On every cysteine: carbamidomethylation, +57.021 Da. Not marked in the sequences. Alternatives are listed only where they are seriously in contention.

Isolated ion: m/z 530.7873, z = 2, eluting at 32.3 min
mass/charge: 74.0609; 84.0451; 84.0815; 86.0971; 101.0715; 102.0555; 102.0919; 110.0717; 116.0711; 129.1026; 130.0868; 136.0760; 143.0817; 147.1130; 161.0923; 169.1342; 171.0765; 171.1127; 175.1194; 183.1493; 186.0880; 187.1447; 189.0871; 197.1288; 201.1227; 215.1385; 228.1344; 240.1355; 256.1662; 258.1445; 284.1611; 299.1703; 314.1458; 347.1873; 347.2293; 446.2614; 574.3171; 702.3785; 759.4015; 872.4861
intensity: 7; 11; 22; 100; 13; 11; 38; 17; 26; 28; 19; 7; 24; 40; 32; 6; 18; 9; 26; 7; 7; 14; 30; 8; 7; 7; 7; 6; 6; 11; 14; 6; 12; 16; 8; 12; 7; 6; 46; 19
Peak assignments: y1+ +K = 147.1130 | y4+ +VAE = 446.2614 | y5+ +Q = 574.3171 | y6+ +Q = 702.3785 | y7+ +G = 759.4015 | y8+ +L = 872.4861 | b2+ +ST = 189.0871 | y1-H2O+ = 129.1026 | y1-NH3+ = 130.0868 | y2-H2O+ = 258.1445 | b2-H2O+ = 171.0765 | b3-H2O+ = 284.1611 | a2+ = 161.0923 | int(LG) = 171.1127 | int(GQ) = 186.0880 | int(TL-CO) = 187.1447 | int(TL-H2O) = 197.1288 | int(TL) = 215.1385 | int(QV) = 228.1344 | int(LGQ) = 299.1703 | int(GQQ) = 314.1458 | immonium T = 74.0609 | immonium E-H2O = 84.0451 | immonium K-NH3 = 84.0815 | immonium L/I = 86.0971 | immonium Q = 101.0715 | immonium E = 102.0555
Putative peptide: STLGQQVAEK (secure, 99%)
Modifications: none | Mass error: +3.8 ppm | Share of listed intensity explained: 73% | From protein: Adenylate kinase isoenzyme 6 homolog (E02H1.6, Q09527) | Taxon: Caenorhabditis elegans | Order taken from the database: S1-T2, V7-E9

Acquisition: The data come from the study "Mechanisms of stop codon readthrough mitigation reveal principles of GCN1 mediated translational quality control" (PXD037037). Species in the dataset: Caenorhabditis elegans and Homo sapiens. For digestion, trypsin was used. MS2 spectra: HCD, acquired on Q Exactive HF.